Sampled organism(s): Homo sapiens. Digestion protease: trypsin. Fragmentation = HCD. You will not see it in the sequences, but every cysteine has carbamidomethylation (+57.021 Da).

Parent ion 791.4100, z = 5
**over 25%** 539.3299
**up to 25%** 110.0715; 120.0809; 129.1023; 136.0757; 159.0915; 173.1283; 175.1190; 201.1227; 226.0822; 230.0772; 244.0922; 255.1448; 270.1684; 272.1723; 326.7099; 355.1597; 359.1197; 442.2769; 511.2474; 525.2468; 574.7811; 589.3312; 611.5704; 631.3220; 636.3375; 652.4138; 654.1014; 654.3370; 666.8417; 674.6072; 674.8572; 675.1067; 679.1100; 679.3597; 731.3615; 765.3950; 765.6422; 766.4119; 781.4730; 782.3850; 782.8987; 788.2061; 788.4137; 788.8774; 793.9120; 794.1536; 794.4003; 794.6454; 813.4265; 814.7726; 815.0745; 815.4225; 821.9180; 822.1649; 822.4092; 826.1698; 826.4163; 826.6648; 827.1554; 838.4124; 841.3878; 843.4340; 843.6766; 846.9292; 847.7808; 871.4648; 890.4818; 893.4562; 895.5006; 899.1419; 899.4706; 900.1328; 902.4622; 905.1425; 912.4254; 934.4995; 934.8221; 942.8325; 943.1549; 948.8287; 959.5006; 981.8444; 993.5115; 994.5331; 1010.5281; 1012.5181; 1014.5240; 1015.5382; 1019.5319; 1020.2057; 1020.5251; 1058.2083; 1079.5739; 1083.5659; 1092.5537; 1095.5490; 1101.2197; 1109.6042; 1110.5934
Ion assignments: 175.1190 (y1 +R); 272.1723 (y2 +P); 442.2769 (y4 +GL); 539.3299 (y5 +P); 270.1684 (y5++); 652.4138 (y6 +L); 326.7099 (y6++); 895.5006 (y8 +NE); 1010.5281 (y9 +D); 1109.6042 (y10 +V); 841.3878 (b8); 912.4254 (b9 +A); 525.2468 (b10++ +H); 574.7811 (b11++ +V); 631.3220 (b12++ +I); 666.8417 (b13++ +A); 731.3615 (b14++ +E); 788.8774 (b15++ +D); 838.4124 (b16++ +V); 902.4622 (b17++ +K); 1015.5382 (b19++ +LL); 1079.5739 (b20++ +Q); 847.7808 (b23+++ +FHV); 871.4648 (b24+++ +A); 905.1425 (b25+++ +T); 948.8287 (b26+++ +M); 981.8444 (b27+++ +V); 1058.2083 (b29+++ +DN); 1101.2197 (b30+++ +E); 255.1448 (y2-NH3); 993.5115 (y9-NH3); 1092.5537 (y10-NH3); 893.4562 (b17-H2O++); 226.0822 (NE-H2O internal); 230.0772 (DN internal); 244.0922 (NE internal); 359.1197 (DNE internal); 110.0715 (immonium H); 120.0809 (immonium F)
Candidate sequences:
  RNEQNGAAAHVIAEDVKLLQFHVATMVDNELPGLPR (90%)
PTMs: none | Elemental formula: C172H278N52O53S | Calculated monoisotopic mass: 3952.0378 Da | Precursor mass error: -6.1 ppm | Share of listed intensity explained: 57% | Bond coverage: 24 of 35 | Protein match: DNA-directed RNA polymerase II subunit RPB1 (POLR2A, P24928) | Residues: 292-327 | Species: Homo sapiens | Measured neutral mass: 3952.014 Da